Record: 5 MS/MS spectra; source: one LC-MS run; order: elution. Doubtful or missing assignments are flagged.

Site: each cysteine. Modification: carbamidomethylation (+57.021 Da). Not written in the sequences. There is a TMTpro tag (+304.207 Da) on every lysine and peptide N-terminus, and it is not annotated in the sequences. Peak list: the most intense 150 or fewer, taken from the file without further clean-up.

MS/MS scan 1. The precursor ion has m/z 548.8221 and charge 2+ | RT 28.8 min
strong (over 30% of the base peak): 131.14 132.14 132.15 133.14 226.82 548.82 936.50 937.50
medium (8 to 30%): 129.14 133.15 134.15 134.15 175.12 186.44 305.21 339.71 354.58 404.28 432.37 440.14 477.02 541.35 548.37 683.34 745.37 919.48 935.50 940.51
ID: unassigned

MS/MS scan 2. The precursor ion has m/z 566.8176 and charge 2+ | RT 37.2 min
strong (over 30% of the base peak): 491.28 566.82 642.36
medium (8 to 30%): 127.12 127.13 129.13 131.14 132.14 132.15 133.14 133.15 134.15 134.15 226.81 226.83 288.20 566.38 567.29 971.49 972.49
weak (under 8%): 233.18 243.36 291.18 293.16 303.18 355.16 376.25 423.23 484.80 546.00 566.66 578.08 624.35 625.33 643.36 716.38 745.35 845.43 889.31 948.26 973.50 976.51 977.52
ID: ADPQELR
Match probability: 35%
Lower-ranked matches: ADPQEIR (prob. 5%); other (prob. 60%)
Mass alone cannot separate the I and L versions.
Labelled peaks (top candidate): 288.20 (y2); 642.36 (y5); 376.25 (b1); 491.28 (b2); 716.38 (b4); 845.43 (b5); 624.35 (y5-H2O); 625.33 (y5-NH3); 566.82 (precursor++); 355.16 (int(PQE)); 127.12 (reporter); 127.13 (reporter); 129.13 (reporter); 131.14 (reporter); 132.14 (reporter); 132.15 (reporter); 133.14 (reporter); 133.15 (reporter); 134.15 (reporter); 134.15 (reporter); 643.36 (y5 13C)

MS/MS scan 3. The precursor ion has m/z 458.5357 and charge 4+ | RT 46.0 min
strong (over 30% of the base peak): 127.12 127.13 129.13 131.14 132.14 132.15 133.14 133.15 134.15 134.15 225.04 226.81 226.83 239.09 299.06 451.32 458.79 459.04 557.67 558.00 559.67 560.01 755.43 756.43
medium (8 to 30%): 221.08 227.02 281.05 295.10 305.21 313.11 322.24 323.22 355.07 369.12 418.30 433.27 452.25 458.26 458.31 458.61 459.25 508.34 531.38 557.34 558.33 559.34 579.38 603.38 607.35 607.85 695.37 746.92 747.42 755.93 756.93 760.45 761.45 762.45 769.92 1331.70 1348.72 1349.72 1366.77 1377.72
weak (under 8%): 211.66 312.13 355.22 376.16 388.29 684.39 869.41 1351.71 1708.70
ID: not identified

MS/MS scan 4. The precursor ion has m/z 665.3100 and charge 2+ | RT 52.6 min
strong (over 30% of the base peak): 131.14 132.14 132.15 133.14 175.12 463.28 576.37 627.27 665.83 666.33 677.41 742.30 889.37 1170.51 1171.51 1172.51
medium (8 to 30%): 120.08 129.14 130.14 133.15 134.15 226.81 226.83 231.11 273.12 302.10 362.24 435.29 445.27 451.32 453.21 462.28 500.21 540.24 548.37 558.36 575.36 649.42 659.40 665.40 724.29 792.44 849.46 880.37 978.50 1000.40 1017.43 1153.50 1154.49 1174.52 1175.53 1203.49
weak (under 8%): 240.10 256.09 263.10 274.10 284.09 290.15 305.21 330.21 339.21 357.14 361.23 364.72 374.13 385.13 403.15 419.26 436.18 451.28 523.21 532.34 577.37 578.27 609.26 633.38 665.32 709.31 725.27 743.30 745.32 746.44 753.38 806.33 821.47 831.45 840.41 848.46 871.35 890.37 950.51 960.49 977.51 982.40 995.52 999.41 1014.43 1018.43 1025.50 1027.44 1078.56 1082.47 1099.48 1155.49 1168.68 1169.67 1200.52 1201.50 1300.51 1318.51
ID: not identified

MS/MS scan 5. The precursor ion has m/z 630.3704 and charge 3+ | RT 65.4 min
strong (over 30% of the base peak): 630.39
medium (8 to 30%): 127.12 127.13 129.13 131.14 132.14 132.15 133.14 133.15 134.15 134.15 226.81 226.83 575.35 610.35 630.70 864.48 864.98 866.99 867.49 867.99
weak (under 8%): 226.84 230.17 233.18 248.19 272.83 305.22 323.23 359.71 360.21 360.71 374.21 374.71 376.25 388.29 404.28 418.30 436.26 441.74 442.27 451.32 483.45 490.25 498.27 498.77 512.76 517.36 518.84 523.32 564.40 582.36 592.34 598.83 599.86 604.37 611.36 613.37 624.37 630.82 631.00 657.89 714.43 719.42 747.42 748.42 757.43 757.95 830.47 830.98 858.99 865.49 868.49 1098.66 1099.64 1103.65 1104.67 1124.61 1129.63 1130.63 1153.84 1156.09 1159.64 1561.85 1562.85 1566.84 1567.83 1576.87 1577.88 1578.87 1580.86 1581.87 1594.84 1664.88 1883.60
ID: ALDKYDLSLSR
Match probability: 75%
Lower-ranked matches: other (prob. 25%)
Labelled peaks: 575.35 (y5); 757.43 (y10++); 376.25 (b1); 604.37 (b3); 518.84 (b4++); 657.89 (b6++); 714.43 (b7++); 757.95 (b8++); 624.37 (precursor-H2O+++); 305.22 (intact tag); 127.12 (reporter); 127.13 (reporter); 129.13 (reporter); 131.14 (reporter); 132.14 (reporter); 132.15 (reporter); 133.14 (reporter); 133.15 (reporter); 134.15 (reporter); 134.15 (reporter)

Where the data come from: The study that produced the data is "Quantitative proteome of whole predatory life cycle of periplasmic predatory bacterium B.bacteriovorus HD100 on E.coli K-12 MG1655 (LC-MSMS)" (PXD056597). The specimen is from Bdellovibrio bacteriovorus HD100. Experimental condition: strain: HD100 and K-12 MG1655; material: cell pellet; genotype: wild type; medium: Ca/HEPES buffer. The protease here was trypsin. Spectra from Orbitrap Fusion Lumos.